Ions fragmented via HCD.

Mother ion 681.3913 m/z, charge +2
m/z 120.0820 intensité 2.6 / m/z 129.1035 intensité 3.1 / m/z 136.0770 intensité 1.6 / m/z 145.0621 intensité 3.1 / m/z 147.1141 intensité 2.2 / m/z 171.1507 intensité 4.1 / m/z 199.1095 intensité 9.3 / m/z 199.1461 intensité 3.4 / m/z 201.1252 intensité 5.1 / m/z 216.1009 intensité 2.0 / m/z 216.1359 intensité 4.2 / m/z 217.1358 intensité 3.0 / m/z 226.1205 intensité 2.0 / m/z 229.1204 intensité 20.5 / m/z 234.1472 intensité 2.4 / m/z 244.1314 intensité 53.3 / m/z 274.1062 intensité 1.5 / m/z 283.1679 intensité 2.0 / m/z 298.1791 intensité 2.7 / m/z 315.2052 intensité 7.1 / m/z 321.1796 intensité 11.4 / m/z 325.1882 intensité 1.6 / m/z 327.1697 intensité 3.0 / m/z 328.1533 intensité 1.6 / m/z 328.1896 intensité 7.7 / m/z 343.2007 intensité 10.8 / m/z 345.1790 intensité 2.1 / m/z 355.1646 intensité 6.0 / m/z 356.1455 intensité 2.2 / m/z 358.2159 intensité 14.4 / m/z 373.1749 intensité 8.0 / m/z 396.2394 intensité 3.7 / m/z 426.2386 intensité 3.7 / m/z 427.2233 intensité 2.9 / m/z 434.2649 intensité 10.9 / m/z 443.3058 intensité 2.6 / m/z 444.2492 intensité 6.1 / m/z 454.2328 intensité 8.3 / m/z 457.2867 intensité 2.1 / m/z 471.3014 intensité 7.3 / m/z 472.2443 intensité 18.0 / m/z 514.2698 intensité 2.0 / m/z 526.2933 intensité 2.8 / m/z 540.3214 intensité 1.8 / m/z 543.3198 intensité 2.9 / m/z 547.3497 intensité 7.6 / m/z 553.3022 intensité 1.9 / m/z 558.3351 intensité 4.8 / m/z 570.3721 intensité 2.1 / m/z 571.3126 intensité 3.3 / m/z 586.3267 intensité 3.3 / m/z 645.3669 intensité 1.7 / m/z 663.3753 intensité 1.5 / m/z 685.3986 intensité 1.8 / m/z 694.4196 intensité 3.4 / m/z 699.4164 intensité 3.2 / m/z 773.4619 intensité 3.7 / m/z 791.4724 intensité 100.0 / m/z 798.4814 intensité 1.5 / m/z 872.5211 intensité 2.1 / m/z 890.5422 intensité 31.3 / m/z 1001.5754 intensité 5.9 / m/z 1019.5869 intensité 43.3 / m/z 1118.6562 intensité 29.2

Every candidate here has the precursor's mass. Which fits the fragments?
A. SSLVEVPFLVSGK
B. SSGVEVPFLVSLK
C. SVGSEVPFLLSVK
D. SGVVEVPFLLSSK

D, namely SGVVEVPFLLSSK. Per candidate, the matched b and y ions number 1 for A, 1 for B, 3 for C and 16 for D.

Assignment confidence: 0.99
Peak labels: 120.0820 = Imm-F; 129.1035 = y1-H2O; 145.0621 = b2; 147.1141 = y1; 171.1507 = internal VV-CO; 199.1461 = internal VV; 201.1252 = internal LS; 216.1359 = a3; 226.1205 = b3-H2O; 229.1204 = internal VE; 234.1472 = y2; 244.1314 = b3; 315.2052 = a4; 321.1796 = y3; 325.1882 = b4-H2O; 328.1896 = internal VVE; 343.2007 = b4; 358.2159 = internal PFL; 396.2394 = y7++; 434.2649 = y4; 444.2492 = a5; 454.2328 = b5-H2O; 457.2867 = internal VPFL; 471.3014 = internal PFLL; 472.2443 = b5; 543.3198 = a6; 547.3497 = y5; 553.3022 = b6-H2O; 558.3351 = internal PFLLS; 571.3126 = b6; 645.3669 = internal PFLLSS; 694.4196 = y6; 773.4619 = y7-H2O; 791.4724 = y7; 890.5422 = y8; 1001.5754 = y9-H2O; 1019.5869 = y9; 1118.6562 = y10